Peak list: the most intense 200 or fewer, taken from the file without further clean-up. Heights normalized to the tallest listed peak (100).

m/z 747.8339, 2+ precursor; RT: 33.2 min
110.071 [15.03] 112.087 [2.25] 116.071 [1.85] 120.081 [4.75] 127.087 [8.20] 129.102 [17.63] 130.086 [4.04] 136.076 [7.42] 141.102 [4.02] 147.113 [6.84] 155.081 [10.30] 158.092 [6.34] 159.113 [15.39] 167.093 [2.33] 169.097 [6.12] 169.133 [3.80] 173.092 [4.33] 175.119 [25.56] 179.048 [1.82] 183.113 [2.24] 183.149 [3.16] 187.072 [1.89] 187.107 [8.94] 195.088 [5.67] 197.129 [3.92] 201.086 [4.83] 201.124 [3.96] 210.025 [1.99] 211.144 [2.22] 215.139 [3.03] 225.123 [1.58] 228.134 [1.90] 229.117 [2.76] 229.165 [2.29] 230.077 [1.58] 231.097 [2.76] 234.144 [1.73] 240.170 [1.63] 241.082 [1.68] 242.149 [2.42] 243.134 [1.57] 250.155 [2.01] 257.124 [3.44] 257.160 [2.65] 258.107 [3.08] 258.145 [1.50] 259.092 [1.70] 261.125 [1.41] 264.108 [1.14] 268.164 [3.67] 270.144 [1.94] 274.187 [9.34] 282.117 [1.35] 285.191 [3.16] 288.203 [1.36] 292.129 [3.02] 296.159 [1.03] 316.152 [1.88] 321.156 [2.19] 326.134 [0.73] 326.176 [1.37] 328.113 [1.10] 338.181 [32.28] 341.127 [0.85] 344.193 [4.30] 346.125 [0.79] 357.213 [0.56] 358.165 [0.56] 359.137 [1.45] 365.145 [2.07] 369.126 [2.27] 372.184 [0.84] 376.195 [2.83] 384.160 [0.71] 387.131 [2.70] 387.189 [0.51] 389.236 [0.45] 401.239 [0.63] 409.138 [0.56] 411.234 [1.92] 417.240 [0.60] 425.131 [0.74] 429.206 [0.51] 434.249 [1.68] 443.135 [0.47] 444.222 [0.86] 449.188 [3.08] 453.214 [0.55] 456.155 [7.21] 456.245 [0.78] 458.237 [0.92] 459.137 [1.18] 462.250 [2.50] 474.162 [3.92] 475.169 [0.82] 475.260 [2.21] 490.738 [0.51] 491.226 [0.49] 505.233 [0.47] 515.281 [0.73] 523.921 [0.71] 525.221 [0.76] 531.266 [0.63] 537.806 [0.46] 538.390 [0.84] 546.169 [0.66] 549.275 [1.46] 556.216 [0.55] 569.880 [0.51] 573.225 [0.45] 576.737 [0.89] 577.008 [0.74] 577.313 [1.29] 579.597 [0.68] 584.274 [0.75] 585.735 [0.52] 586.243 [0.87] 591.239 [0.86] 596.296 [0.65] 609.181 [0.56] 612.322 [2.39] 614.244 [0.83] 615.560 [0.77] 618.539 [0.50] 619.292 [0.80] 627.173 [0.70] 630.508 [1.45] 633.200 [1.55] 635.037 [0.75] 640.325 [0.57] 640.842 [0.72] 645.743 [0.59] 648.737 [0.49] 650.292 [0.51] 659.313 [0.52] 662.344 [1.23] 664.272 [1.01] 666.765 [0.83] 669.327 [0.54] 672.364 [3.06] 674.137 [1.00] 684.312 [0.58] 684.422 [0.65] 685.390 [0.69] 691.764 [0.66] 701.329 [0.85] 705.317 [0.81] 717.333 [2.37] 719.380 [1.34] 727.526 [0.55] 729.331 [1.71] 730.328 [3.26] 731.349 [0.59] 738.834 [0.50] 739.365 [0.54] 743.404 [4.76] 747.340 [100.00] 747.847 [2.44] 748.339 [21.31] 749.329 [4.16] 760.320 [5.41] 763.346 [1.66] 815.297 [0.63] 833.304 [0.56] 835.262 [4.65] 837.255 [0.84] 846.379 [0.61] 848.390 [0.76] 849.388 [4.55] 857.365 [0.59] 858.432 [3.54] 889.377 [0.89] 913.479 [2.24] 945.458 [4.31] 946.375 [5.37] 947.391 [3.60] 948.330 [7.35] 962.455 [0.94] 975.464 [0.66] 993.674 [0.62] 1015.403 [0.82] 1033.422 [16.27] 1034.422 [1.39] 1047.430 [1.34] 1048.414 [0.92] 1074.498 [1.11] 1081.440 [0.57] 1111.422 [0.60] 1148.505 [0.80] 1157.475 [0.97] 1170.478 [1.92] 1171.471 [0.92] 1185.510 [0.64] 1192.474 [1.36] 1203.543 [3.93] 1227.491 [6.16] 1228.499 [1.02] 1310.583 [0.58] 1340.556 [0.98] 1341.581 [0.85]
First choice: GPIGHSGEGYSDYR - near certain, 99%
Modifications: none
Formula: C64H91N19O23
Matched intensity: 27%
Bond coverage: 10 of 13
Source protein: Putative heterogeneous nuclear ribonucleoprotein (Hnrnp) (A0A3Q0KU69)
Position in protein: 452-465
Species: Schistosoma mansoni
Precursor neutral mass: 1493.653 Da
Order not shown by the fragments: G1-P2, G9-S11
Ion assignments: 110.071 = imm H, 112.087 = imm R-NH3, 127.087 = a2, 136.076 = imm Y, 155.081 = b2, 158.092 = y1-NH3, 175.119 = y1, 240.170 = a3, 250.155 = b3-H2O, 264.108 = int GHS-H2O, 268.164 = b3, 282.117 = int GHS, 321.156 = y2-NH3, 338.181 = y2, 434.249 = a5, 453.214 = y3, 462.250 = b5, 531.266 = b6-H2O, 549.275 = b6, 576.737 = y10-H2O++, 585.735 = y10++, 614.244 = y11++, 717.333 = b8-H2O, 738.834 = precursor-H2O++, 760.320 = y6, 889.377 = y7, 946.375 = y8, 1015.403 = y9-H2O, 1033.422 = y9, 1034.422 = y9 iso1, 1157.475 = b12, 1170.478 = y10, 1227.491 = y11, 1228.499 = y11 iso1

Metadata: This one is from Schistosoma mansoni. Experimental condition: material: male head; time: adult, 45 days after mouse infection; sex: male. Digestion was done with trypsin.